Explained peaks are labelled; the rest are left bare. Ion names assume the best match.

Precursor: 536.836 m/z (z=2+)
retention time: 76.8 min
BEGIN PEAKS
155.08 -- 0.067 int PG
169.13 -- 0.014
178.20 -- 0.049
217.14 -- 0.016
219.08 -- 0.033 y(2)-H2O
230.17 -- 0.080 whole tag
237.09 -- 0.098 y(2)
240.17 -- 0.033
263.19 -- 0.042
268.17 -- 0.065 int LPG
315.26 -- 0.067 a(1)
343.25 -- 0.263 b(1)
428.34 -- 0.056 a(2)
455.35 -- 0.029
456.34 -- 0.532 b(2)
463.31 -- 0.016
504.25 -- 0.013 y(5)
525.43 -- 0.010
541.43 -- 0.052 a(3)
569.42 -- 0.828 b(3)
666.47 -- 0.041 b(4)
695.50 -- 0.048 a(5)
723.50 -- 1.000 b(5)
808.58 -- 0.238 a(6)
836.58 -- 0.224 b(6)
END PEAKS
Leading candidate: (tmt)-LILPGLMS (firm, 99%)
Modified residues: a TMT 6/10/11-plex tag on the N-terminus
Chemical formula: C47[13C]4H90N9[15N]O12S
Cleavages seen: 6 of 7
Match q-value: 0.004
From protein: Methanethiol oxidase (Selenbp2, A0A0R4J135)
Organism: Mus musculus
Observed mass: 1071.657 Da
Termini: one end was not made by the enzyme

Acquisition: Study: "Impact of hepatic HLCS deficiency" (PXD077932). Organism of origin: Mus musculus. Conditions of this sample: run type: fraction series; material: liver; genotype: Hlcs floxed; time: 24 h fasted; tmt mix: eGFP-injected control and iCre-injected Hlcs liver knockout; fraction: 24. The sample was digested using trypsin. Instrument: Orbitrap Fusion Lumos; fragmentation: HCD.